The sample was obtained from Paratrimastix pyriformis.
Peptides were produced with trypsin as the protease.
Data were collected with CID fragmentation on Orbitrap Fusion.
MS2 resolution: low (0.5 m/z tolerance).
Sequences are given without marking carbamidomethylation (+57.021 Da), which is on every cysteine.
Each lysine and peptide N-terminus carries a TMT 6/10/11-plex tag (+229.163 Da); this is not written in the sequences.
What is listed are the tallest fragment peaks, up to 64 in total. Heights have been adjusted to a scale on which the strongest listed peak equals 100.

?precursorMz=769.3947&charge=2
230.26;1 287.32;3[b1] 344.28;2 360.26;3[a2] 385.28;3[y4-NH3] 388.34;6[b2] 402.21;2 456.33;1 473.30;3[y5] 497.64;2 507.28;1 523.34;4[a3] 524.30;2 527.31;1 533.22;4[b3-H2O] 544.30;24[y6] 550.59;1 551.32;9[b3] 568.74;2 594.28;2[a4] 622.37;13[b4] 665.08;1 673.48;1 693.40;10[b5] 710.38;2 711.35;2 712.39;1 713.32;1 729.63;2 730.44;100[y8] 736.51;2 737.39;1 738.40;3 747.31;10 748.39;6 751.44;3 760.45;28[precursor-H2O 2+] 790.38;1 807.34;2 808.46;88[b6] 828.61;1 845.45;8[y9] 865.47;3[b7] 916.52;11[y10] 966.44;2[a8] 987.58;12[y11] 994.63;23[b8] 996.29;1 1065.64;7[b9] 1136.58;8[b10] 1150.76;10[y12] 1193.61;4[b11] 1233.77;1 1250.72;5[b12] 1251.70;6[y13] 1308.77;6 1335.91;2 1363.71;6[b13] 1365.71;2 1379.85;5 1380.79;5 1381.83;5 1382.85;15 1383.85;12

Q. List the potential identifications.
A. GTYAADGEAAGGLR
Match confidence: high, 99%

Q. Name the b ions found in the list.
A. b1, b2, b3, b4, b5, b6, b7, b8, b9, b10, b11, b12 and b13.